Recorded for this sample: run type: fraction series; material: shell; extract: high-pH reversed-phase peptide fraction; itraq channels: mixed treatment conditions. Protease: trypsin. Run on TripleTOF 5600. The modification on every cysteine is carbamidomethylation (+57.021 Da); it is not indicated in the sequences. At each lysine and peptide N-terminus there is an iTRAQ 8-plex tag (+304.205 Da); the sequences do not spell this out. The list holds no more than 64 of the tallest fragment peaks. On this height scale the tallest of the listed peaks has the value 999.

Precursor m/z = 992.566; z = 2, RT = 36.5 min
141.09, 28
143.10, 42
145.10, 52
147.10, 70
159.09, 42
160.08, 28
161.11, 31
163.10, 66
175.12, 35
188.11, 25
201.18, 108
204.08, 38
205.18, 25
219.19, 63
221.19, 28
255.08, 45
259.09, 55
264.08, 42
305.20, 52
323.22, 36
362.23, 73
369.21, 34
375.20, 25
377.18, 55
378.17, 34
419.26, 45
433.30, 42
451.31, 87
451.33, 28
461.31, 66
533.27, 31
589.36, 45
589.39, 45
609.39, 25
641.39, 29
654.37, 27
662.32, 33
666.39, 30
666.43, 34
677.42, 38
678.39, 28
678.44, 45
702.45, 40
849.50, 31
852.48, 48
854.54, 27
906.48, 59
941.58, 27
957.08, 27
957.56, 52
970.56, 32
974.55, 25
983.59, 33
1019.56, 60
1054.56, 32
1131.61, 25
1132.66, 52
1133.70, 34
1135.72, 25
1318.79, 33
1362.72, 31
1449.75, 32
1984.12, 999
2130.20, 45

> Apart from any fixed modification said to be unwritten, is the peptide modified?
No, there is none to report.

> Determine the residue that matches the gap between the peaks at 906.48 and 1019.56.
The peaks are 113.08 apart, matching leucine or isoleucine (L/I) with residue mass 113.08.

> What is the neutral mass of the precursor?
The expression (m/z − 1.00728) × 2 evaluates to 1983.117 Da.

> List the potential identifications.
* GVQMEGLLWGASK (almost certain)

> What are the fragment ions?
immonium W: 159.09
b1: 362.23
a2: 433.30
y1: 451.31
b2: 461.31
b3: 589.36
y3: 609.39
y5: 852.48
b6: 906.48
b7: 1019.56
p: 1984.12

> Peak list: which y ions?
y1, y3 and y5.

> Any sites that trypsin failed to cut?
Zero missed sites.

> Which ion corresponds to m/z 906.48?
m/z 906.48 is assigned as b6, that is, the first 6 residues (GVQMEG), charge 1+.